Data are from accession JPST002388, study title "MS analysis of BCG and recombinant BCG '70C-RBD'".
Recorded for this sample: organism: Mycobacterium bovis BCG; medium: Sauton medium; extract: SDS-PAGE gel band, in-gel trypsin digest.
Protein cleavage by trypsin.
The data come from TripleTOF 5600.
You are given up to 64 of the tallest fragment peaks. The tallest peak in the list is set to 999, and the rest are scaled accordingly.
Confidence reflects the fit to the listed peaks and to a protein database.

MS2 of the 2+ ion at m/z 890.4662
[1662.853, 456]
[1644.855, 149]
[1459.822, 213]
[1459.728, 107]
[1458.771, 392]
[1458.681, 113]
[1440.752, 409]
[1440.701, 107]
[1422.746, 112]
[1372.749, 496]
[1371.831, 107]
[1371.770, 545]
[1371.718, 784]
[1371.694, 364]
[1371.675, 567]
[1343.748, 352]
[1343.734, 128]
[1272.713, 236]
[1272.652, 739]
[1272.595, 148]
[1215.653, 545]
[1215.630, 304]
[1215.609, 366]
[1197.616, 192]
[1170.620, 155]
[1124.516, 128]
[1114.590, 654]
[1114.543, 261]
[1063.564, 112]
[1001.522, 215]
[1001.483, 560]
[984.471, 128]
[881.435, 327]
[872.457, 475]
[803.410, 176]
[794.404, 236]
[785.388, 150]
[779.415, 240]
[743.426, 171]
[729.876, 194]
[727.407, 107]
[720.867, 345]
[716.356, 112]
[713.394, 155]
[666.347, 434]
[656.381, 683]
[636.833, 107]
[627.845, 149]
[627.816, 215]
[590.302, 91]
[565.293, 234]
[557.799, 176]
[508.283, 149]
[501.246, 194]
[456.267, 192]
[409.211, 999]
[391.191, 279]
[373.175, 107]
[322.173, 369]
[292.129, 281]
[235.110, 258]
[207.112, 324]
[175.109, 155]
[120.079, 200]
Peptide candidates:
1) RLWTVSEELTGVSFGV, 99%
Formula: C81H126N20O25
Precursor mass error: -1.4 ppm
Share of listed intensity explained: 66%
Bonds covered: 12 of 15
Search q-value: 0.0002
Residues the ladder does not order: R1-W3, T4-V5
Ions assigned: imm(F) (120.079), y2 (175.109), internal-SF-CO (207.112), internal-SF (235.110), internal-SFG (292.129), y3 (322.173), y4-H2O (391.191), y4 (409.211), b3 (456.267), b8++ (501.246), y5 (508.283), b9++ (557.799), y6 (565.293), b11-H2O++ (627.816), b11++ (636.833), b5 (656.381), y7 (666.347), b13-H2O++ (720.867), b13++ (729.876), b6 (743.426), y8 (779.415), b14-H2O++ (794.404), b14++ (803.410), b7 (872.457), precursor-H2O++ (881.435), b8-NH3 (984.471), b8 (1001.522), b9 (1114.590), y11 (1124.516), b10-H2O (1197.616), b10 (1215.630), b11 (1272.652), a12 (1343.734), b12 (1371.718), b13-H2O (1440.752), b13 (1458.771), b15-H2O (1644.855), b15 (1662.853)